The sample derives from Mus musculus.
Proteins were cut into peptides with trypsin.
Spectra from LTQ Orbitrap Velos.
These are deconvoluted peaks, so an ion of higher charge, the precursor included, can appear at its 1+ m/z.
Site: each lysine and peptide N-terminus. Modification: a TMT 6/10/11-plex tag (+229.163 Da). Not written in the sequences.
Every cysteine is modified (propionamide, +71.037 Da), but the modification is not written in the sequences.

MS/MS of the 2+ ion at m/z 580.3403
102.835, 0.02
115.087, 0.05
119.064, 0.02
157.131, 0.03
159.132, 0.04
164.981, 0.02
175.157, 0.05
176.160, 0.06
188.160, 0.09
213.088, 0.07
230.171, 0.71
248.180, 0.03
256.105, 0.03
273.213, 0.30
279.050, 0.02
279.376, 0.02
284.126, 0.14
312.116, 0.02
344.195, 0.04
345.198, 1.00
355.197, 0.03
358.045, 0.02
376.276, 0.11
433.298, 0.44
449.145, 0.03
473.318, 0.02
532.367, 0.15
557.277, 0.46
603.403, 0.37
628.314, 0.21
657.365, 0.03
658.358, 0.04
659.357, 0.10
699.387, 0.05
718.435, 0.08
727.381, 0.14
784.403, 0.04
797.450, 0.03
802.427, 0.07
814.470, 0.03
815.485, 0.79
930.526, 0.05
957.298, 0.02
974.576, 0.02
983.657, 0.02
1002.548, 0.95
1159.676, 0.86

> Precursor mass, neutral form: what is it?
Computed: 1158.666 Da. Method: (m/z − 1.00728) × 2.

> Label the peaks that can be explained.
y1 +K 376.276
y2 +G 433.298
y3 +V 532.367
y4 +A 603.403
y5 +D 718.435
y6 +P 815.485
b1 +D 345.198
b3 +PD 557.277
b4 +A 628.314
b5 +V 727.381
b6 +G 784.403
a5 699.387
prec 1159.676
int PD 213.088
int PDA 284.126
whole tag 230.171

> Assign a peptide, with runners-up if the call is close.
  DPDAVGK (0.99)

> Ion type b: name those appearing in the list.
b1, b3, b4, b5 and b6.

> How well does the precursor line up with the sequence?
+0.9 ppm, based on a calculated m/z of 580.3398.